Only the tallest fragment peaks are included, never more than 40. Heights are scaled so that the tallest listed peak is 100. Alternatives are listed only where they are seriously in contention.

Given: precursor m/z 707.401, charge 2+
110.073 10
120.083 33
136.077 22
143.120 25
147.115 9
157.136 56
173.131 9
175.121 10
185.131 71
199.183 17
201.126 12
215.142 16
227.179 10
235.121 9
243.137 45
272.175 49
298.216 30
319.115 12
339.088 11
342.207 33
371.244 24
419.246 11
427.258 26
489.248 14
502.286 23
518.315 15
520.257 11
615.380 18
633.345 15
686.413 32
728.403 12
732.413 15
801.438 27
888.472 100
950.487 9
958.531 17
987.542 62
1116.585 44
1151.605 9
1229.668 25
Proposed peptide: AILEVSDALMVPR
Estimated confidence: near certain, 99%
Other candidates: none
PTMs: none | Matched intensity: 70% | Cleavages seen: 10 of 12 | Source protein: Pyruvate kinase (pyk, A0AB35G0F5) | Position in protein: 233-245 | Protein's organism: Leuconostoc gelidum
Matched peaks:
110.073 10 n/a
120.083 33 n/a
136.077 22 n/a
143.120 25 n/a
147.115 9 n/a
157.136 56 a2
173.131 9 n/a
175.121 10 y1
185.131 71 b2
199.183 17 internal IL-CO
201.126 12 n/a
215.142 16 internal LE-CO
227.179 10 internal IL
235.121 9 n/a
243.137 45 internal LE
272.175 49 y2
298.216 30 b3
319.115 12 n/a
339.088 11 n/a
342.207 33 internal LEV
371.244 24 y3
419.246 11 n/a
427.258 26 b4
489.248 14 n/a
502.286 23 y4
518.315 15 n/a
520.257 11 n/a
615.380 18 n/a
633.345 15 n/a
686.413 32 y6
728.403 12 n/a
732.413 15 n/a
801.438 27 y7
888.472 100 y8
950.487 9 n/a
958.531 17 n/a
987.542 62 y9
1116.585 44 y10
1151.605 9 n/a
1229.668 25 y11

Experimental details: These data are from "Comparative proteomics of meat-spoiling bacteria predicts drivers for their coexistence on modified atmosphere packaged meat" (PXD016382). The sample: material: bacterial cells; medium: meat simulation medium; time: exponential growth phase. Peptides were produced with trypsin as the protease. Acquisition details: instrument Q Exactive HF-X, fragmentation HCD.